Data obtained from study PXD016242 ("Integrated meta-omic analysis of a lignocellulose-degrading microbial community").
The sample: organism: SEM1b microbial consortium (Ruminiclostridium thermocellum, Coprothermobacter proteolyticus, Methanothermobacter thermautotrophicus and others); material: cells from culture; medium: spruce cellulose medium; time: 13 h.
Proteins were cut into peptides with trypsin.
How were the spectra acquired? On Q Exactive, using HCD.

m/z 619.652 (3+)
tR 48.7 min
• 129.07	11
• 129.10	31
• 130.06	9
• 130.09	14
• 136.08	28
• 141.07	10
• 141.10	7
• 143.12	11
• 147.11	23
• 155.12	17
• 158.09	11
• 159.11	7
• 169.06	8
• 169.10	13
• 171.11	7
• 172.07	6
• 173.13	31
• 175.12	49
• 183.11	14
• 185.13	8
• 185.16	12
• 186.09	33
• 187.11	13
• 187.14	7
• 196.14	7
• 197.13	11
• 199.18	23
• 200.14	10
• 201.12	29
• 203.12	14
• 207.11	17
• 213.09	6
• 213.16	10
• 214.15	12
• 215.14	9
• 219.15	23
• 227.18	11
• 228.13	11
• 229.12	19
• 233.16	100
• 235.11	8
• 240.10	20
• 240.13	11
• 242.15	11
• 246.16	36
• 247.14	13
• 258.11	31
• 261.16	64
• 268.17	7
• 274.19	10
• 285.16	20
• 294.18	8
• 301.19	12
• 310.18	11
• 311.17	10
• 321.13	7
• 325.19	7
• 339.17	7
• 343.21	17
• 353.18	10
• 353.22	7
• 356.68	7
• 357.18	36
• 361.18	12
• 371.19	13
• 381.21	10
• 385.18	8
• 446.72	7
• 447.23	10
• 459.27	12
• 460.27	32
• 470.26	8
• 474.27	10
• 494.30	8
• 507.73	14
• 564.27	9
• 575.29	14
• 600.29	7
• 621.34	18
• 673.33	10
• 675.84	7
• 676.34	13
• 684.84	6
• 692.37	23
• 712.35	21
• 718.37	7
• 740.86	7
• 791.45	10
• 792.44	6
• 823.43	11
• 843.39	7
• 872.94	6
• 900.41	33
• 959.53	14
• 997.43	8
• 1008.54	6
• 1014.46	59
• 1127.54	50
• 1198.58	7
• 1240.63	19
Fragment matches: y1 +R at 175.12, y2 +V at 274.19, y3 +W at 460.27, y4 +D at 575.29, y5 +H at 712.35, y5(2+) at 356.68, y6 +M at 843.39, y7 +G at 900.41, y8 +N at 1014.46, y8(2+) at 507.73, y9 +I at 1127.54, y9(2+) at 564.27, y10 +I at 1240.63, y11(2+) +Q at 684.84, b2 +IF at 261.16, y1-NH3 at 158.09, y8-NH3 at 997.43, y11-H2O(2+) at 675.84, y11-NH3(2+) at 676.34, y12-NH3(2+) at 740.86, a2 at 233.16, internal ING at 285.16, internal VEQ-H2O at 339.17, internal EQI-H2O at 353.18, internal VEQ at 357.18, internal EQI at 371.19, internal VEQI at 470.26
Sequences that fit: {"IFVEQIINGMHDWVR": 0.99}
Elemental formula: C85H129N23O22S
Bond coverage: 12 of 14
From protein: PAS/PAC sensor protein (Cthe_2166, A3DHD9)
Position in protein: 18-32
Organism: Acetivibrio thermocellus
Residues the ladder does not order: I1-F2, V3-E4
Apparently also in the isolation window: SFGNEDTFPAVAFIDAR/3 at m/z 619.63, with b2 at 235.11, y2 at 246.16, y3 at 361.18, y4 at 474.27, y5 at 621.34, y6 at 692.37, y9 at 959.53